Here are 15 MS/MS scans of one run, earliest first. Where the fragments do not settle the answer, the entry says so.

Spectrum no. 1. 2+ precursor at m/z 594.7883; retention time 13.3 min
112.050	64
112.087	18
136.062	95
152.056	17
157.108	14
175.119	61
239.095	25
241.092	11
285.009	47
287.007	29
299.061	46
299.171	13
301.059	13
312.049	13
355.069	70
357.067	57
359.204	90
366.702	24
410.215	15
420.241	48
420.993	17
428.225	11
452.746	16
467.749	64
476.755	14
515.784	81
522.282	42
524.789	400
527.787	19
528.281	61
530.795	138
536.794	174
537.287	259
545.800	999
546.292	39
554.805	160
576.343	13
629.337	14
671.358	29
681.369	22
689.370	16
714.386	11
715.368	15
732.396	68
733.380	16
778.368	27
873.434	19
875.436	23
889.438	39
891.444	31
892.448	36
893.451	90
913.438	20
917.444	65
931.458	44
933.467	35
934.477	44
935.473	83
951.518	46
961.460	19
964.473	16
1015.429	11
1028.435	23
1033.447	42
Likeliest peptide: no peptide assigned

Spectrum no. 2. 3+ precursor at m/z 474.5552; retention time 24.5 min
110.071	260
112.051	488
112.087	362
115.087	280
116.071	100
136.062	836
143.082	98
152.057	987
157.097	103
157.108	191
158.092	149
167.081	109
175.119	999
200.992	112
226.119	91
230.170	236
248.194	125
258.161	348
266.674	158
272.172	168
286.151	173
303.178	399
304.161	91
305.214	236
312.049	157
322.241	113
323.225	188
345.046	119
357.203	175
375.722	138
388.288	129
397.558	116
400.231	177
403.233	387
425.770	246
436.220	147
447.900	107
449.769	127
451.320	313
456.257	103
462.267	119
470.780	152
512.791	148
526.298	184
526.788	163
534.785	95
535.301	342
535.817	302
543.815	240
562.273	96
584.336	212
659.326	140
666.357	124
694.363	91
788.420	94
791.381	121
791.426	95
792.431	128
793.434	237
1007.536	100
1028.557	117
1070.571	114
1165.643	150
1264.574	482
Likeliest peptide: unassigned

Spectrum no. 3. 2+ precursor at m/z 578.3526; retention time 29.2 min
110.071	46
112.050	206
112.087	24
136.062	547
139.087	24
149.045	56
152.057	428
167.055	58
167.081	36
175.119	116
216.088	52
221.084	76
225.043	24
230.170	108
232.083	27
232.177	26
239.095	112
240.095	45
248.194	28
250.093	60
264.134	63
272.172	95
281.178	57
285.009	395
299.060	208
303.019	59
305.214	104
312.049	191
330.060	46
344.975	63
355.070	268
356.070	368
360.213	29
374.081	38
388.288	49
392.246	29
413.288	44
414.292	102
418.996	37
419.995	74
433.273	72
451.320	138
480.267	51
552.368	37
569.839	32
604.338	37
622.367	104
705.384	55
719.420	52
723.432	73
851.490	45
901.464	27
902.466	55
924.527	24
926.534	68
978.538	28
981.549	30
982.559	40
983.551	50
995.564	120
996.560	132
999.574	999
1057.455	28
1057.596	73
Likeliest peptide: unknown

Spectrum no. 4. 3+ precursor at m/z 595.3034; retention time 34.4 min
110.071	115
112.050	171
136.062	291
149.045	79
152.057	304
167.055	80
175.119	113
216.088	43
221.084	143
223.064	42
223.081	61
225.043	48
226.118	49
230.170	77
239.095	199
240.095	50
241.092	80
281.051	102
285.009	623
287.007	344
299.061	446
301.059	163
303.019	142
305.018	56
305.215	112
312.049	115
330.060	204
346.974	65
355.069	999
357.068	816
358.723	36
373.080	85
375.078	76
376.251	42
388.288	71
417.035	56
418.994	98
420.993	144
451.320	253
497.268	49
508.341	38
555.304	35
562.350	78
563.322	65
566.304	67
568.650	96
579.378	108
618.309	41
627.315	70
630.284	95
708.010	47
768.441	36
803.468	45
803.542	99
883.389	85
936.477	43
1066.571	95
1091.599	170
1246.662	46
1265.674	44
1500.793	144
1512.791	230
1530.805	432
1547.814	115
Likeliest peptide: no confident match

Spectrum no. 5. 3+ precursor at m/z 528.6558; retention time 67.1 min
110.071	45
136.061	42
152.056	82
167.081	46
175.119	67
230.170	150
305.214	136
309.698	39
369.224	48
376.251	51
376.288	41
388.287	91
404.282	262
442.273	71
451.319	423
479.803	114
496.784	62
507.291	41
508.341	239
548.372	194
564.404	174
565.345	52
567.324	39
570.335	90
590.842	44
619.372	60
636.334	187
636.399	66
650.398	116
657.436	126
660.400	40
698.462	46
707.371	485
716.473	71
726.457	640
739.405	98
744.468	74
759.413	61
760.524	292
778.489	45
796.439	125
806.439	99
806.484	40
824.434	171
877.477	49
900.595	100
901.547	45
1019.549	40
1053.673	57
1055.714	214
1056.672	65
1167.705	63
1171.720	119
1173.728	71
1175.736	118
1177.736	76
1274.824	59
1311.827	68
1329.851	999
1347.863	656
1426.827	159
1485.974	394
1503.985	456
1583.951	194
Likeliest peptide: (+304.21)-VPRS(+79.97)PVIK(+304.21)
Confidence: 45%
Runners-up: (+304.21)-VPS(+79.97)RPVLK(+304.21) (prob. 25%)
Identified fragments for the leading candidate:
110.071	45	?
136.061	42	?
152.056	82	?
167.081	46	?
175.119	67	?
230.170	150	?
305.214	136	cleaved tag
309.698	39	?
369.224	48	?
376.251	51	?
376.288	41	a1
388.287	91	?
404.282	262	b1
442.273	71	?
451.319	423	y1
479.803	114	?
496.784	62	?
507.291	41	?
508.341	239	?
548.372	194	?
564.404	174	y2
565.345	52	?
567.324	39	b7++
570.335	90	?
590.842	44	y7++
619.372	60	?
636.334	187	?
636.399	66	?
650.398	116	?
657.436	126	b3
660.400	40	?
698.462	46	?
707.371	485	?
716.473	71	?
726.457	640	b4-H3PO4
739.405	98	?
744.468	74	?
759.413	61	?
760.524	292	y4
778.489	45	?
796.439	125	a4
806.439	99	?
806.484	40	?
824.434	171	b4
877.477	49	?
900.595	100	?
901.547	45	?
1019.549	40	?
1053.673	57	?
1055.714	214	?
1056.672	65	?
1167.705	63	?
1171.720	119	?
1173.728	71	?
1175.736	118	?
1177.736	76	?
1274.824	59	?
1311.827	68	?
1329.851	999	?
1347.863	656	?
1426.827	159	?
1485.974	394	?
1503.985	456	?
1583.951	194	precursor

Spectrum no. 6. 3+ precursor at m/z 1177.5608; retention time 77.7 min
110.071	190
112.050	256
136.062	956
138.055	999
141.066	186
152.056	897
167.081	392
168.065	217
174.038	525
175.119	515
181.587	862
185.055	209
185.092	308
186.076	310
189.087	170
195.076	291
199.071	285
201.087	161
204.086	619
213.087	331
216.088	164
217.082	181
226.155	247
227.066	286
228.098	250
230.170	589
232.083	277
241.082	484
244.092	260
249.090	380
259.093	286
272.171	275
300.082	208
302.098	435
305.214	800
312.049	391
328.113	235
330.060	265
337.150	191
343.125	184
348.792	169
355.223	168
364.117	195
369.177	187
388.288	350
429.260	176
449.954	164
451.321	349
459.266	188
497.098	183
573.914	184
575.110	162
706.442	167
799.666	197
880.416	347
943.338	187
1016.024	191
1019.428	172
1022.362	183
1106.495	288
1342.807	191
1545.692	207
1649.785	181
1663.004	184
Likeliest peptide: not identified

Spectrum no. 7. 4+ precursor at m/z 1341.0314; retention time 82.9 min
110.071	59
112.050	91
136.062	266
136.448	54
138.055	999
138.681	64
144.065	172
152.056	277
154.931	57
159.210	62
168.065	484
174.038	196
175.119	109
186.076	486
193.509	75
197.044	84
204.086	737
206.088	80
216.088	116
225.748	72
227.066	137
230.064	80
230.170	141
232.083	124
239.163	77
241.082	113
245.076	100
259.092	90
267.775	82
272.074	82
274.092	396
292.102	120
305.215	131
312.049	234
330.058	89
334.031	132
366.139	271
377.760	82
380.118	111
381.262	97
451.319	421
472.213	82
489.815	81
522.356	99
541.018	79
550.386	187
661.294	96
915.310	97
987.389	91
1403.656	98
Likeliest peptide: unknown

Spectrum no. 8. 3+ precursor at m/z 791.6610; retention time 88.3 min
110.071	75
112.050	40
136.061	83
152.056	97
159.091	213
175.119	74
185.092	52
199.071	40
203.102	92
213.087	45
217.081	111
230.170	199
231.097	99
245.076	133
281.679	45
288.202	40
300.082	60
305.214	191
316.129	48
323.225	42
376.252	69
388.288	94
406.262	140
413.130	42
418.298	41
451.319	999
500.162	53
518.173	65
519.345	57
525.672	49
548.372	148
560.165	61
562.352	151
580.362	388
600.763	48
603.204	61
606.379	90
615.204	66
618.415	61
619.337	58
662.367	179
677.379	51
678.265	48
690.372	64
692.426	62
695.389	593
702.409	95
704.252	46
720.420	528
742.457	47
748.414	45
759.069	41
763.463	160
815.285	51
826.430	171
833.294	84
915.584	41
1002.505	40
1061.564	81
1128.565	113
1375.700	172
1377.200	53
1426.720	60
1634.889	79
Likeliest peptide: unidentified

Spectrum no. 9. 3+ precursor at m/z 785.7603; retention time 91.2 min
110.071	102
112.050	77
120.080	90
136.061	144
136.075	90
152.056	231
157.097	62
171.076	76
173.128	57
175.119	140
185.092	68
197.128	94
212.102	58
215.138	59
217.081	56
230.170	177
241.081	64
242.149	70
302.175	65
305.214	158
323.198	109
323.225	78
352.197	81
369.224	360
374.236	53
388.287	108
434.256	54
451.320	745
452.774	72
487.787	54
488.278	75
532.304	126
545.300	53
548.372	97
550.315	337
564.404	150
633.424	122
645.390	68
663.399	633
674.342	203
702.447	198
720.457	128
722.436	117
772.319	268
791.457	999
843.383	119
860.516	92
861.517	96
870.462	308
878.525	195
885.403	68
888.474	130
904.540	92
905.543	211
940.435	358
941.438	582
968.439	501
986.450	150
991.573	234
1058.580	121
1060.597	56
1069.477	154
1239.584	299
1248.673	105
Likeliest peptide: (+304.21)-TGSLQLSSTSIGTSS(+79.97)LK(+304.21)
Confidence: 90%
Runners-up: (+304.21)-TGSLQLSSTSIGTS(+79.97)SLK(+304.21) (prob. 10%)
Bonds covered: 8 of 16 | Taxon: Mus musculus
Identified fragments for the leading candidate:
110.071	102	?
112.050	77	?
120.080	90	?
136.061	144	?
136.075	90	?
152.056	231	?
157.097	62	?
171.076	76	?
173.128	57	?
175.119	140	?
185.092	68	?
197.128	94	?
212.102	58	?
215.138	59	?
217.081	56	?
230.170	177	?
241.081	64	?
242.149	70	?
302.175	65	?
305.214	158	cleaved tag
323.198	109	?
323.225	78	?
352.197	81	?
369.224	360	?
374.236	53	?
388.287	108	?
434.256	54	?
451.320	745	y1
452.774	72	?
487.787	54	?
488.278	75	?
532.304	126	b3-H2O
545.300	53	y7++
548.372	97	?
550.315	337	b3
564.404	150	y2
633.424	122	y3-H3PO4
645.390	68	b4-H2O
663.399	633	b4
674.342	203	y10-NH3++
702.447	198	?
720.457	128	y4-H3PO4
722.436	117	?
772.319	268	?
791.457	999	b5
843.383	119	?
860.516	92	?
861.517	96	?
870.462	308	?
878.525	195	y6-H3PO4
885.403	68	?
888.474	130	?
904.540	92	b6
905.543	211	?
940.435	358	?
941.438	582	?
968.439	501	?
986.450	150	?
991.573	234	b7
1058.580	121	?
1060.597	56	b8-H2O
1069.477	154	?
1239.584	299	?
1248.673	105	b10-H2O

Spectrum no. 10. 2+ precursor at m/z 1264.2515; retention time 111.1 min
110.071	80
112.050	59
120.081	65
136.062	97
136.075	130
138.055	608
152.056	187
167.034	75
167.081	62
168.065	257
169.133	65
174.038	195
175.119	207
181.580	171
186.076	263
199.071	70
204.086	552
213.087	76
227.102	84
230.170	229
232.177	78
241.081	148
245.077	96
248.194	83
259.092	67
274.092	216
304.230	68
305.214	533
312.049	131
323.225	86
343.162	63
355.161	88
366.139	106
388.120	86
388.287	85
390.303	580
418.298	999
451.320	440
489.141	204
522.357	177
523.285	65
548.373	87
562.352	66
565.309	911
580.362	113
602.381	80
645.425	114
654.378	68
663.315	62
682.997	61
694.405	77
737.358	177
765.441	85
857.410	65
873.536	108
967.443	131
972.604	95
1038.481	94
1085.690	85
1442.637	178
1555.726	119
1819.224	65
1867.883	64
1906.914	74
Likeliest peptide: unidentified

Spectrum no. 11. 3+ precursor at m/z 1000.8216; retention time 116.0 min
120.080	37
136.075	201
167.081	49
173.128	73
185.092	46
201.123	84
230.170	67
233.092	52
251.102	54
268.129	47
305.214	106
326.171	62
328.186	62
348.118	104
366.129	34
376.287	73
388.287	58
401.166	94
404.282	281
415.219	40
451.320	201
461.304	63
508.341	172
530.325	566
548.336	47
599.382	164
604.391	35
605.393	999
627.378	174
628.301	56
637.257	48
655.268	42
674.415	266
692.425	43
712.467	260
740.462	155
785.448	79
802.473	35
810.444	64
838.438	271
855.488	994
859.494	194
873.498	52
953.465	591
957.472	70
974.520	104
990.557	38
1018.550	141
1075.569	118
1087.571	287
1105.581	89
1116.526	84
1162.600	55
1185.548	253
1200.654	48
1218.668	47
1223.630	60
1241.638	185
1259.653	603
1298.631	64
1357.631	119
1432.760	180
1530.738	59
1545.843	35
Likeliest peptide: unidentified

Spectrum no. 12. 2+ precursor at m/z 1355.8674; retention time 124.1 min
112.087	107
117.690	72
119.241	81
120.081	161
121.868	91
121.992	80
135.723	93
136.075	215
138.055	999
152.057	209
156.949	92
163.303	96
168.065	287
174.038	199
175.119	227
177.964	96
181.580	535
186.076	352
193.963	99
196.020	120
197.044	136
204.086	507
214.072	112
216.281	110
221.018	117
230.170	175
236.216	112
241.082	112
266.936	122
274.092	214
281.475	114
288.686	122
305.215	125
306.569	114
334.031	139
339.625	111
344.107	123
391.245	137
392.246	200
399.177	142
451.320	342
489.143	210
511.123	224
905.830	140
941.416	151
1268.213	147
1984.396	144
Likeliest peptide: unidentified

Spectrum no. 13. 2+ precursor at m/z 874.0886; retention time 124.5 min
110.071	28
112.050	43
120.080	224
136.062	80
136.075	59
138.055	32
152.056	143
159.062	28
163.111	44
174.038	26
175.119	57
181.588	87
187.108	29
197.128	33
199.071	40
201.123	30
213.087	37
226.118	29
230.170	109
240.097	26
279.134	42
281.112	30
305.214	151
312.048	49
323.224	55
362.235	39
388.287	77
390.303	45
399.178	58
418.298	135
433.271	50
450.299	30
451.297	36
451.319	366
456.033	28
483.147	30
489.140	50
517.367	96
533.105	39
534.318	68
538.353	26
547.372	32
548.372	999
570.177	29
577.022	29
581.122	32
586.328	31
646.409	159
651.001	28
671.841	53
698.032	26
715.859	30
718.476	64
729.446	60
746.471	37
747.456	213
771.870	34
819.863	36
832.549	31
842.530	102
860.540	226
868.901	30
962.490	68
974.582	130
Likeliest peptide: no confident match

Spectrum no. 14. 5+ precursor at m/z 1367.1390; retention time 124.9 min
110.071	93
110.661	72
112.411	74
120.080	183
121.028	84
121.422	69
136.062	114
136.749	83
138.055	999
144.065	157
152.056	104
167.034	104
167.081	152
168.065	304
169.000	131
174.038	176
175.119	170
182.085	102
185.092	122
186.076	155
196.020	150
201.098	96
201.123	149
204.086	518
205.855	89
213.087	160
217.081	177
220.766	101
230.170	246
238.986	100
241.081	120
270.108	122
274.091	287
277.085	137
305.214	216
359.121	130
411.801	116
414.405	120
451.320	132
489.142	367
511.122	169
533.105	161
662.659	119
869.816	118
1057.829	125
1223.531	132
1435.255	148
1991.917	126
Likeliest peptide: unidentified

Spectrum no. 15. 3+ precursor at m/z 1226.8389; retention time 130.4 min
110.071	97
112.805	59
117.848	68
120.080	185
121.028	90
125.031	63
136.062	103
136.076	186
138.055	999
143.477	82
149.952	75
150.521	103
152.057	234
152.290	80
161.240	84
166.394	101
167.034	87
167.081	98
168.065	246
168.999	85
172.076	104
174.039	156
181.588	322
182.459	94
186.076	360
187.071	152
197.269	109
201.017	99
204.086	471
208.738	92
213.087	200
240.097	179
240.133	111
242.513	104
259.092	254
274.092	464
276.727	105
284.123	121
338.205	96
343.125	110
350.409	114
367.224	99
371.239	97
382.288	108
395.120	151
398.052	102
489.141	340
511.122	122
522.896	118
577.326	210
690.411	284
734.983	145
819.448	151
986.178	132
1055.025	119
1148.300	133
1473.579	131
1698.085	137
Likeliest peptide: unidentified

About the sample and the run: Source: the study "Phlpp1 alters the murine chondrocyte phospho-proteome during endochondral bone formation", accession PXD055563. The sample was prepared from Mus musculus. Sample conditions: material: chondrocytes; extract: phosphopeptide enriched (Fe-NTA); fraction: 06. Protease for the digest: trypsin. Instrument | Orbitrap Fusion Lumos.